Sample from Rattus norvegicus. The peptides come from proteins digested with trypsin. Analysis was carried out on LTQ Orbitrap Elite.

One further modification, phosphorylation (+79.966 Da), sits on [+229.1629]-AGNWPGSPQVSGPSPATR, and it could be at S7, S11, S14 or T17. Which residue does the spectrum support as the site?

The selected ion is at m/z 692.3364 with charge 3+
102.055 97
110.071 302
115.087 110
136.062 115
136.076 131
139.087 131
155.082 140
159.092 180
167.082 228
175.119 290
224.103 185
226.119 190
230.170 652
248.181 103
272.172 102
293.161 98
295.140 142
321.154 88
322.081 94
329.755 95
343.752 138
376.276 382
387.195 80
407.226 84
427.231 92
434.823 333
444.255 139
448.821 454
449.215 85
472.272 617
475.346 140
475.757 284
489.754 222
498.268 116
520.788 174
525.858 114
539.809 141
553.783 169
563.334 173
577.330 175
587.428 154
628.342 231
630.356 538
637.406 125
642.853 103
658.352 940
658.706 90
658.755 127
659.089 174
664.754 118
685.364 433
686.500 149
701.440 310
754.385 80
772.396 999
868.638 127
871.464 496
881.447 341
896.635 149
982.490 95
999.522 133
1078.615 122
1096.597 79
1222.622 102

y8 at 772.396, y9 at 871.464 and y10 at 999.522 can be matched with the modification on S7, but not with it on S11. For y7 at 685.364, y8 at 772.396 and y9 at 871.464, S7 gives a match and placement on S14 gives none. ion(s): y7 at 685.364, y8 at 772.396 and y9 at 871.464 | fits: S7 | does not fit: T17. S7 bears the modification, and the peptide is [+229.1629]-AGNWPGS[+79.9663]PQVSGPSPATR.

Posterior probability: 99%
Assigned peaks:
y8	772.396
b4	658.352
whole tag	230.170
b3	472.272
a4	630.356
y9	871.464
y7	685.364
b7-H3PO4	881.447
y1	175.119
y6	628.342
imm(W)	159.092
y4	444.255
y10	999.522
y13-H3PO4	1222.622
y10-NH3	982.490
internal PGS[+79.9663]	322.081
y4-NH3	427.231
y8-H2O	754.385